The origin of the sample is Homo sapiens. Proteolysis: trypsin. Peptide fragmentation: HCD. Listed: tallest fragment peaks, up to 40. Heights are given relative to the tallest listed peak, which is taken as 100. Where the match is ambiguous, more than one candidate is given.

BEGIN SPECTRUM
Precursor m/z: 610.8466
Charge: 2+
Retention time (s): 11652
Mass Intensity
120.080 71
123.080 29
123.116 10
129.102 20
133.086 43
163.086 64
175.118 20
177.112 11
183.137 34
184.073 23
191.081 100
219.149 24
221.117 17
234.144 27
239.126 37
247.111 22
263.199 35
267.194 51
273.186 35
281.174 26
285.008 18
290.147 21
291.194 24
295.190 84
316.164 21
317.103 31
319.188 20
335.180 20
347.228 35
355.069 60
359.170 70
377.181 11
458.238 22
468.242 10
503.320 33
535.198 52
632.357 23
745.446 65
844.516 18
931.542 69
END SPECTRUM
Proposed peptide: [Carbamyl]-FVSVLEGVLSK
Estimated confidence: 99%
Mods: carbamylation on the N-terminus
Formula: C56H93N13O17
Intensity explained: 46%
Bond coverage: 8 of 10
Protein: Calcium-dependent secretion activator 2 (CADPS2, Q86UW7)
Position in protein: 1130-1140
Protein's organism: Homo sapiens
Explained peaks: {"234.144": "y2", "347.228": "y3", "503.320": "y5", "632.357": "y6", "745.446": "y7", "844.516": "y8", "931.542": "y9", "191.081": "b1", "290.147": "b2", "377.181": "b3", "129.102": "y1-18", "359.170": "b3-18", "458.238": "b4-18", "163.086": "a1", "120.080": "immonium F"}